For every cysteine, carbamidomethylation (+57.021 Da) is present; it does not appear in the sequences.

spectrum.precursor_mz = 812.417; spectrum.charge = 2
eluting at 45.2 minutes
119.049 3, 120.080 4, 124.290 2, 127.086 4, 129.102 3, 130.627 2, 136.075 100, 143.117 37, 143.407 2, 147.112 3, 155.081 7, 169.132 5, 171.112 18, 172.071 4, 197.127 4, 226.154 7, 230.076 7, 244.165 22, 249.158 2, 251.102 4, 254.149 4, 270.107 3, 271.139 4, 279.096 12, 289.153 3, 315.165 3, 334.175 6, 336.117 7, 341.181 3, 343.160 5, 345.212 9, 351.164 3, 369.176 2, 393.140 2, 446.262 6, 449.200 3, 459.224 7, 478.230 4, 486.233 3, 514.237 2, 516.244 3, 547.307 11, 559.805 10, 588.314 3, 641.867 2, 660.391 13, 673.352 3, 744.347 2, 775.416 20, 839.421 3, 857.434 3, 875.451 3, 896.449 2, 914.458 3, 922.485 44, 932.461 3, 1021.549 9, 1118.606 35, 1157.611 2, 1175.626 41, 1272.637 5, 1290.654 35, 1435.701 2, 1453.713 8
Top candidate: GLYDGPVFDLTTTPK
Posterior probability: 99%
Modifications: none | Elemental formula: C75H114N16O24 | Share of listed intensity explained: 87% | Species: Canis lupus | Measured neutral mass: 1622.819 Da
Fragment ions:
imm F 120.080
GP-CO internal 127.086
y1-H2O 129.102
imm Y 136.075
a2 143.117
y1 147.112
GP internal 155.081
PV-CO internal 169.132
b2 171.112
PV internal 197.127
y2-H2O 226.154
y2 244.165
YD-CO internal 251.102
GPV internal 254.149
DGP internal 270.107
YD internal 279.096
b3 334.175
YDG internal 336.117
y3 345.212
DGPV internal 369.176
y4 446.262
b4 449.200
PVFD internal 459.224
y5 547.307
y10 2+ 559.805
y11 2+ 588.314
y6 660.391
PVFDLT internal 673.352
y7 775.416
y8 922.485
y9 1021.549
y10 1118.606
y11-H2O 1157.611
y11 1175.626
y12-H2O 1272.637
y12 1290.654
y13-H2O 1435.701
y13 1453.713

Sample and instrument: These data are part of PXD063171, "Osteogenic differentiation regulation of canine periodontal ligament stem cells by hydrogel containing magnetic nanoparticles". The sample derives from Canis lupus lupus. Recorded for this sample: material: periodontal ligament stem cells. Proteins were digested with trypsin. MS/MS acquired on Q Exactive.